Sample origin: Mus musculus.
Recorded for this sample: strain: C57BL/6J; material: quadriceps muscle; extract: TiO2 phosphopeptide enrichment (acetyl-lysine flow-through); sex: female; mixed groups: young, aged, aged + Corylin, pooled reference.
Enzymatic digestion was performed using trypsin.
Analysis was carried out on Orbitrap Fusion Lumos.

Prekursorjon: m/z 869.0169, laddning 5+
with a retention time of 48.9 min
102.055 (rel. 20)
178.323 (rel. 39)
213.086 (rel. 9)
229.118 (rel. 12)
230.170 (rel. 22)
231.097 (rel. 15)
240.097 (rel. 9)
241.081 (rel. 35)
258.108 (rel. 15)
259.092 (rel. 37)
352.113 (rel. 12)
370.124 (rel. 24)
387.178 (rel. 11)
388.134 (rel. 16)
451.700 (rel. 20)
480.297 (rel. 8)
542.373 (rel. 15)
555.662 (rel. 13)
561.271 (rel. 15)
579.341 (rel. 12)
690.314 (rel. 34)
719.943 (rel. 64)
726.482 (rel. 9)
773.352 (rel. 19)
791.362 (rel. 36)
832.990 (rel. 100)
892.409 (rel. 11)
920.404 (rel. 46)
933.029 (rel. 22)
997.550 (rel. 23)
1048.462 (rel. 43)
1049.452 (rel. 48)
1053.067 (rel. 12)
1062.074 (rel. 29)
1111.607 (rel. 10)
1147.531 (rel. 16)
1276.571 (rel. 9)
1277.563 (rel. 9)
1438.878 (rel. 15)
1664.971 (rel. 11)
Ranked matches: {"(+229.16)-SDEETEQVEEEAQEEEVQEEAPEPEEK(+229.16)PRPK(+229.16)": 0.90}
Formula: C174[13C]12H293N42[15N]3O73
Matched intensity: 81%
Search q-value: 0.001
Species: Mus musculus
Precursor neutral mass: 4340.048 Da
Interpreted peaks: 726.48 is y4 | 542.37 is y5^2 | 1438.88 is y8 | 719.94 is y8^2 | 480.30 is y8^3 | 1664.97 is y10 | 832.99 is y10^2 | 555.66 is y10^3 | 579.34 is y11^3 | 933.03 is y12^2 | 997.55 is y13^2 | 561.27 is b3 | 690.31 is b4 | 791.36 is b5 | 920.40 is b6 | 1048.46 is b7 | 1147.53 is b8 | 1276.57 is b9 | 1053.07 is y14-NH3^2 | 773.35 is b5-H2O | 892.41 is a6 | 213.09 is int(ET-H2O) | 229.12 is int(VE) | 231.10 is int(ET) | 240.10 is int(EQ-H2O) | 241.08 is int(EE-H2O) | 258.11 is int(EQ) | 259.09 is int(EE) | 370.12 is int(EEE-H2O) | 388.13 is int(EEE) | 102.06 is imm. E | 230.17 is cleaved tag